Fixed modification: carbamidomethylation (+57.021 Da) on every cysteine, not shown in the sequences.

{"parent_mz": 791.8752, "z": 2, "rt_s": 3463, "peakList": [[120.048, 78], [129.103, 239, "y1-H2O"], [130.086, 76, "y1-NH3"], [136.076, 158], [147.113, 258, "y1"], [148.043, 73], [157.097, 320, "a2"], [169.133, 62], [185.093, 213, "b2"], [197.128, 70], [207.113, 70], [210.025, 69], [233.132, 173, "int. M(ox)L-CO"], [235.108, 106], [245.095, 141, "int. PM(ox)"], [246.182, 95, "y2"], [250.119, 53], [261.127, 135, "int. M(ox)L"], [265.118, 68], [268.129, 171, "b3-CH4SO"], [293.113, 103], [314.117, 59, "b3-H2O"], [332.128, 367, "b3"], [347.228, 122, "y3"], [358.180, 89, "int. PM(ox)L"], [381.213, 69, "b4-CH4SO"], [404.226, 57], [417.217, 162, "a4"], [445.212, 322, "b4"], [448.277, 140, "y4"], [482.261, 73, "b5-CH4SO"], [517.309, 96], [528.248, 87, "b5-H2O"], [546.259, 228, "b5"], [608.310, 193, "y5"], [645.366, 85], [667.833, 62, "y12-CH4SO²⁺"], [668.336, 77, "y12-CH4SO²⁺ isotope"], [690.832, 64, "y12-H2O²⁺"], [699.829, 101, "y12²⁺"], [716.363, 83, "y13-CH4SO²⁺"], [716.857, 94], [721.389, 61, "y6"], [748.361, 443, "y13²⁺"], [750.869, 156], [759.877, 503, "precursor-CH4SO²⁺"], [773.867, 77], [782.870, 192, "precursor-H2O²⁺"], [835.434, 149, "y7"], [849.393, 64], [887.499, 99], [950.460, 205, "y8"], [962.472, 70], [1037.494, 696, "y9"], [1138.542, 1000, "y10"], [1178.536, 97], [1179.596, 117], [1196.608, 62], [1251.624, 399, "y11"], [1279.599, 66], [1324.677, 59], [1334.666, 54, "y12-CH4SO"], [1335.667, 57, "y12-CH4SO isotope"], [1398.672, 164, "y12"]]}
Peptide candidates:
1. SPM(ox)LTSDNLCTTVK (confidence 99%)
Modifications: oxidation on M3 | Formula: C64H111N17O25S2 | Explained intensity: 79% | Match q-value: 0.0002 | Source protein: Fibronectin type-III domain-containing protein (WBGene00107389, A0A8R1UDF7) | Taxon: Pristionchus pacificus | Observed mass: 1581.736 Da | Order not fixed by the main ion series: none

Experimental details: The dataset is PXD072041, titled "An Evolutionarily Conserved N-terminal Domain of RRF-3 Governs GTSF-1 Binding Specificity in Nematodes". The study's record names Caenorhabditis briggsae and Pristionchus pacificus. Experimental condition: material: whole animals (gravid adults); genotype: wild type; treatment: IgG control (rabbit IgG); time: adult; extract: immunoprecipitation. The proteins underwent trypsin digestion. Recorded with HCD fragmentation (instrument: Q Exactive Plus).